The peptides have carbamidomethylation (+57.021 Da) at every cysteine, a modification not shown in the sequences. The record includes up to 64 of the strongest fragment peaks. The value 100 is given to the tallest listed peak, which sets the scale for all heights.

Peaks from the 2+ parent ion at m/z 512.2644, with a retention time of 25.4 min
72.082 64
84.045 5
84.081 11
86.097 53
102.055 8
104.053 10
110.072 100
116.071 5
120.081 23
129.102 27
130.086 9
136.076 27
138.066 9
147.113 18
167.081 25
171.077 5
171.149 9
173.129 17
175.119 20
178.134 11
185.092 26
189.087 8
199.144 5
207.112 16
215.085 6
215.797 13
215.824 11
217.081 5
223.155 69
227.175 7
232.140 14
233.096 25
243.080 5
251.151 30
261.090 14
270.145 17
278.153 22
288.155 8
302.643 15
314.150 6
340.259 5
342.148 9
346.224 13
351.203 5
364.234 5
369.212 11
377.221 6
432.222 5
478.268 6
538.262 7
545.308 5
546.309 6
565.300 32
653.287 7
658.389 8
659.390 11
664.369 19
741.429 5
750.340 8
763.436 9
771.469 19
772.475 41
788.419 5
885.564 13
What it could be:
* EMVVSTVMK	0.99
Mods: none
Chemical formula: C43H78N10O14S2
Error: +0.2 ppm
Explained intensity: 31%
Protein: AP-1 complex subunit gamma (A0A068Y372)
Residues: 531-539
Precursor neutral mass: 1022.514 Da
Peak identities: 72.082 is imm(V), 84.045 is imm(E-H2O), 84.081 is imm(K-NH3), 102.055 is a1+, 104.053 is imm(M), 129.102 is y1-H2O+, 130.086 is y1-NH3+, 147.113 is y1+, 233.096 is a2+, 243.080 is b2-H2O+, 261.090 is b2+, 270.145 is internal-VST-H2O, 278.153 is y2+, 288.155 is internal-VST, 342.148 is b3-H2O+, 377.221 is y3+, 478.268 is y4+, 565.300 is y5+, 664.369 is y6+, 763.436 is y7+
Likely also present: HIILLAEGR (2+), giving 175.119 is y1+, 232.140 is y2+, 251.151 is b2+, 364.234 is b3+, 432.222 is y4+, 658.389 is y6+, 771.469 is y7+

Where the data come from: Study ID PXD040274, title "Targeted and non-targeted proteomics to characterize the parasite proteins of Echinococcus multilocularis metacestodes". Sample from Echinococcus multilocularis. Conditions of this sample: material: metacestode vesicle tissue; method: nanoLC C18, Q Exactive, data-dependent label-free. Proteolysis was carried out with trypsin. Fragment ions were generated by HCD.